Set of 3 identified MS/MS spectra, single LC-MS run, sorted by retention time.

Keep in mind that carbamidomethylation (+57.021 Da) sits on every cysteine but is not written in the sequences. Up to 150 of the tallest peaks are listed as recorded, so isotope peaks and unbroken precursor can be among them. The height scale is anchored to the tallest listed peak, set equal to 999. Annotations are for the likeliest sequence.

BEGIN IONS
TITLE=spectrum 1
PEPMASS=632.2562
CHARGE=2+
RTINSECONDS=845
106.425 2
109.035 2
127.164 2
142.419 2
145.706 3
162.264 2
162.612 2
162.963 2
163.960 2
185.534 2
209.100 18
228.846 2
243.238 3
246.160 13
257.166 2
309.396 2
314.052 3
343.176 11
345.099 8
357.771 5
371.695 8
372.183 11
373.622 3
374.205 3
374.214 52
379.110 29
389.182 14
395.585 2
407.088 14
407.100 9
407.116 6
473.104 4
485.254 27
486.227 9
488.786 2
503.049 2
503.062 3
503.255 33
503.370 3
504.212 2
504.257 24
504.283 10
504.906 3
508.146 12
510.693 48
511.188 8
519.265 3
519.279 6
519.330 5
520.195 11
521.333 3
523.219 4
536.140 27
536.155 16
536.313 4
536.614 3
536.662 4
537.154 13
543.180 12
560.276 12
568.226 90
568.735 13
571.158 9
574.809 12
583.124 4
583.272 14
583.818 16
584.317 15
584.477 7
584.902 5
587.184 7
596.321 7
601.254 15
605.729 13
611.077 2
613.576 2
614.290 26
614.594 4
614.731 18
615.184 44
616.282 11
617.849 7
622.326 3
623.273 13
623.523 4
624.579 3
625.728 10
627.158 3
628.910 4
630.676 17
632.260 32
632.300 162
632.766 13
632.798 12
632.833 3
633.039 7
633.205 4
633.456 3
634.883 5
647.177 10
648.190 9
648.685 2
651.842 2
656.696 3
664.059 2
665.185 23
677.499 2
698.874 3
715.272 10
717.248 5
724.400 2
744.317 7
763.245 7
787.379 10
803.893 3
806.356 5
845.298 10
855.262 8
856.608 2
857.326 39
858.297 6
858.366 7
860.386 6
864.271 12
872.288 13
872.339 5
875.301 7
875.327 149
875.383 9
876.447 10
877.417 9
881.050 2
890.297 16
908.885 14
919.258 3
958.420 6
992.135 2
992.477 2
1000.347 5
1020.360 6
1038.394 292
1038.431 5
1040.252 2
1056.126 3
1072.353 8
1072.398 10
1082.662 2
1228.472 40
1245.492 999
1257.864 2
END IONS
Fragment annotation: y_3 +QAR (374.214); y_4 +E (503.255); y_6 +Y(+79.97)E (875.327); y_7 +Y (1038.394); y_8++ +P (568.226); b_3 +QPY (389.182); b_6 +Y(+79.97)EE (890.297); y_4-NH3 (486.227); y_5-H2O (614.290); y_6-H2O (857.326); y_6-NH3 (858.297); y_7-H2O++ (510.693); b_4-NH3 (615.184); b_6-H2O (872.288); b_7-H2O (1000.347); parent-H3PO4++ (583.272); parent++ (632.260); int(YY(+79.97)E) (536.140); int(YY(+79.97)EE) (665.185); parent++ iso1 (632.766)
Call: QPYY(+79.97)EEQAR
Confidence: 0.99
Other candidates: none
Chemical formula: C52H75N14O21P

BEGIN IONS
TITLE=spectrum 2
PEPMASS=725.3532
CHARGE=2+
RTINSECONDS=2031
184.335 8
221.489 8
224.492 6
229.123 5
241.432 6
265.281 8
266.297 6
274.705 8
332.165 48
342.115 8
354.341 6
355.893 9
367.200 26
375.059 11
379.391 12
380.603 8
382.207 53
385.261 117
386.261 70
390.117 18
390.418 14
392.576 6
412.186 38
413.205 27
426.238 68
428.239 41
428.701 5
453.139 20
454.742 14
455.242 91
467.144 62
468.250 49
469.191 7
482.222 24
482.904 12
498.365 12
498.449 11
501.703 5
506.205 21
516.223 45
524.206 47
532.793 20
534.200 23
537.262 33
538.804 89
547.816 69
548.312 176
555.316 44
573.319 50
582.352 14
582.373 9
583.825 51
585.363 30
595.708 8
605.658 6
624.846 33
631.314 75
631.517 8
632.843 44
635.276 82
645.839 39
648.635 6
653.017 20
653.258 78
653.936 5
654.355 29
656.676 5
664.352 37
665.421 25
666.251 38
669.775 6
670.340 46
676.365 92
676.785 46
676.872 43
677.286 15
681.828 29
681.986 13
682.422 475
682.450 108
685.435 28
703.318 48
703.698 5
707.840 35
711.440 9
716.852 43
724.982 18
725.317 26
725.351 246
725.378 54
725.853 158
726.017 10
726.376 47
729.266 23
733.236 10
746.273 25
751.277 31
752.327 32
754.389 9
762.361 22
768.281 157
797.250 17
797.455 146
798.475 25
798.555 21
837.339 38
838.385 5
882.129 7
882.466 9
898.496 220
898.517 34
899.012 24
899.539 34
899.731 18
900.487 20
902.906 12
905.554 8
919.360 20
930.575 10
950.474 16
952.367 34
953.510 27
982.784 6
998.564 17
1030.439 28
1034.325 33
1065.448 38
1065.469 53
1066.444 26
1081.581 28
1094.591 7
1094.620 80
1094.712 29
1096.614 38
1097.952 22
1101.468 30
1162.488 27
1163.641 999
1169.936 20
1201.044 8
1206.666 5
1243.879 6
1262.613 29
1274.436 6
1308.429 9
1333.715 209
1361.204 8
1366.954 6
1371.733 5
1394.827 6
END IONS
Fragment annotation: y_3 +PIR (385.261); y_5 +SI (585.363); y_6 +P (682.422); y_7 +D (797.455); y_8 +T (898.496); y_10 +PV (1094.620); y_10++ (547.816); y_11++ +S(+79.97) (631.314); y_12++ +T (681.828); b_4 (453.139); b_6 +VT (653.258); b_7 +D (768.281); b_9 +PS (952.367); b_10 +I (1065.448); b_11 +P (1162.488); y_10-H2O++ (538.804); y_11-H3PO4 (1163.641); y_12-H3PO4++ (632.843); b_5-H2O (534.200); parent-H3PO4++ (676.365); parent-NH3++ (716.852); parent++ (725.351); int(PVTD) (413.205); parent-H3PO4++ iso1 (676.872); parent++ iso1 (725.853); b_10 iso1 (1066.444)
Call: STS(+79.97)PVTDPSIPIR
Confidence: 0.98
Other candidates: none
Chemical formula: C59H101N16O24P | Source protein: ETS-related transcription factor Elf-4 (ELF4, Q99607) | Organism: Homo sapiens

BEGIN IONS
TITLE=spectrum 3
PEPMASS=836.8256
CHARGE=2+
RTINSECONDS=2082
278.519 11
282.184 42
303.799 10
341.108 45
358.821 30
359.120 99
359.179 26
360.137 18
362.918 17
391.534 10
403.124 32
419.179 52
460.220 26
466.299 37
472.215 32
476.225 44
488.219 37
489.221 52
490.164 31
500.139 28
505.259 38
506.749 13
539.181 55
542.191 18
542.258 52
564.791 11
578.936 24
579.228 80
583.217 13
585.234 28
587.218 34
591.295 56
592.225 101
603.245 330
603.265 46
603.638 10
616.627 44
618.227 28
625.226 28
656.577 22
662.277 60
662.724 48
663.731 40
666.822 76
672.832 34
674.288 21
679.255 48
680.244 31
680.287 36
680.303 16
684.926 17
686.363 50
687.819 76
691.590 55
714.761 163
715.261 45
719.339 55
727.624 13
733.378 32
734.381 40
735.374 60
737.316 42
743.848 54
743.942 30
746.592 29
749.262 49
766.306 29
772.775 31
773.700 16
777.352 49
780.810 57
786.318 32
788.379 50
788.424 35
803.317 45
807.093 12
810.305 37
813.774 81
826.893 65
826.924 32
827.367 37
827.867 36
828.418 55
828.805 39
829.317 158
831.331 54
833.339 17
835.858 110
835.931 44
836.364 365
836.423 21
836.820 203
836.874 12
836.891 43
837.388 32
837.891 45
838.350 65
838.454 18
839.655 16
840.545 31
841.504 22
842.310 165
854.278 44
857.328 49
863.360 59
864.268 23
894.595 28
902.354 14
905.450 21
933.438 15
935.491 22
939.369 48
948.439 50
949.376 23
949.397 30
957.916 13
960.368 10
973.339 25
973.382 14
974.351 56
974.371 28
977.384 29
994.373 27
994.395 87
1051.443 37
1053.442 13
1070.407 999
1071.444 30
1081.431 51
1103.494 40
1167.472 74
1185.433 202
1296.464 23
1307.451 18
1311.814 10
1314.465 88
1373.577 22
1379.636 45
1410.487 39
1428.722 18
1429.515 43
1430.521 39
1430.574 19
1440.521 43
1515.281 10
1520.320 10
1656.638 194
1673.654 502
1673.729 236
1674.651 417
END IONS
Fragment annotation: y_4 (592.225); y_5 +S (679.255); y_6 +Y (842.310); y_7 +M (973.339); y_8 +P (1070.407); y_9 +D (1185.433); y_10 +E (1314.465); y_11++ +N (714.761); b_3 +LMN (359.179); b_4 +E (488.219); b_5 +D (603.245); b_7 +PM (831.331); b_8 +Y (994.395); b_9 +S (1081.431); y_10-H2O (1296.464); y_11-H2O (1410.487); b_5-H2O (585.234); b_8-NH3 (977.384); a_4 (460.220); a_9 (1053.442); parent++ (836.820); int(NED-H2O) (341.108); int(NED) (359.120); y_11++ iso1 (715.261)
Call: LMNEDPMYSMY(+79.97)AK
Confidence: 0.99
Other candidates: none
Chemical formula: C69H106N15O25PS3 | Source protein: Signal transducing adapter molecule 1 (STAM, Q92783) | Organism: Homo sapiens

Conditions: Sample source (organism): Homo sapiens. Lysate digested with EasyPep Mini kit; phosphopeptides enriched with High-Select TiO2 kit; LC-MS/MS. Recorded for this sample: strain: HEK293T; material: cell lysate; extract: TiO2 phosphopeptide enrichment. The protease used was trypsin.